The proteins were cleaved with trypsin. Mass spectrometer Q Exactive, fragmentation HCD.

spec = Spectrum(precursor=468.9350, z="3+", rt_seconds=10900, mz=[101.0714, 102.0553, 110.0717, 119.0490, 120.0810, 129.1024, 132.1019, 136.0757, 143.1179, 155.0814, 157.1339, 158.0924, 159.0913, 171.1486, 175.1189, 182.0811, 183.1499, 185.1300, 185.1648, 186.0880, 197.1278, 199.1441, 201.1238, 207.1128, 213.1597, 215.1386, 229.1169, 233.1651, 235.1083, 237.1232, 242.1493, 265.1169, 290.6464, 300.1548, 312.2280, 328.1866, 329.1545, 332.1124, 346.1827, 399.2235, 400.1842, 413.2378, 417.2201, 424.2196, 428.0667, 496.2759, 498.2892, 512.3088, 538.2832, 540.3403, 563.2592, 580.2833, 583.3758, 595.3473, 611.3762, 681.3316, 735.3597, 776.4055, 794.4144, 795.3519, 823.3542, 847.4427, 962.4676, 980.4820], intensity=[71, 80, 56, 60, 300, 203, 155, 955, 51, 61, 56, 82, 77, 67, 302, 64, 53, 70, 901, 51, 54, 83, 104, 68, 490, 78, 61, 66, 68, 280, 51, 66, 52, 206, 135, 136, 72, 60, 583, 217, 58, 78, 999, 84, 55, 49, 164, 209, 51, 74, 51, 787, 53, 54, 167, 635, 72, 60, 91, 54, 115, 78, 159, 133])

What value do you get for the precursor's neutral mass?
By the relation M = (m/z − 1.00728) × 3, M is 1403.783 Da.

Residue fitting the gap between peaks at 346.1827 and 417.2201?
Observed difference: 71.0374. Matching residue: alanine (A). Residue mass: 71.0371.

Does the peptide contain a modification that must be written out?
No reportable modification.

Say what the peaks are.
- 175.1189: y1
- 346.1827: y3
- 417.2201: y4
- 580.2833: y5
- 290.6464: y5^2
- 681.3316: y6
- 794.4144: y7
- 980.4820: y9
- 213.1597: b2
- 312.2280: b3
- 540.3403: b5
- 611.3762: b6
- 158.0924: y1-NH3
- 329.1545: y3-NH3
- 563.2592: y5-NH3
- 776.4055: y7-H2O
- 847.4427: y8-H2O
- 962.4676: y9-H2O
- 538.2832: y10-H2O^2
- 185.1648: a2
- 157.1339: int. AL-CO
- 171.1486: int. VV-CO
- 185.1300: int. AL
- 197.1278: int. LT-H2O
- 199.1441: int. VV
- 201.1238: int. LD-CO
- 207.1128: int. YA-CO
- 215.1386: int. LT
- 229.1169: int. LD
- 235.1083: int. YA
- 237.1232: int. TY-CO
- 265.1169: int. TY
- 300.1548: int. LDA
- 328.1866: int. VLD
- 399.2235: int. VLDA
- 413.2378: int. LDAL
- 136.0757: Y immonium

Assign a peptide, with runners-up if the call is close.
* IVVLDALTYAGNR (very high)